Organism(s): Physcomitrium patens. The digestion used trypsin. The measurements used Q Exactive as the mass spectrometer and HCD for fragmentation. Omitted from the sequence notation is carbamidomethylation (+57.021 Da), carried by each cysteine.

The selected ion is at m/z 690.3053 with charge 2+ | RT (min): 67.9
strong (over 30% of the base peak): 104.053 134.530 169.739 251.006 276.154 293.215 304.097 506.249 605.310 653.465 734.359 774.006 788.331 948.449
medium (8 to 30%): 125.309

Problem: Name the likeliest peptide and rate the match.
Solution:
- MGDQDVEVTEEK (confident, 99%)

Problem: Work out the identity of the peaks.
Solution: y2 at 276.15, y4 at 506.25, y5 at 605.31, y6 at 734.36, y8 at 948.45, b3 at 304.10, imm M at 104.05

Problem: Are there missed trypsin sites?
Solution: No.

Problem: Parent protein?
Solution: STI1 domain-containing protein (LOC112272981, A0A7I4C320), residues 122 to 133.

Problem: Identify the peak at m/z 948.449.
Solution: Peak at m/z 948.449, assigned y8: the last 8 residues (DVEVTEEK), charge 1+.

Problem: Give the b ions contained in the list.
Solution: b3.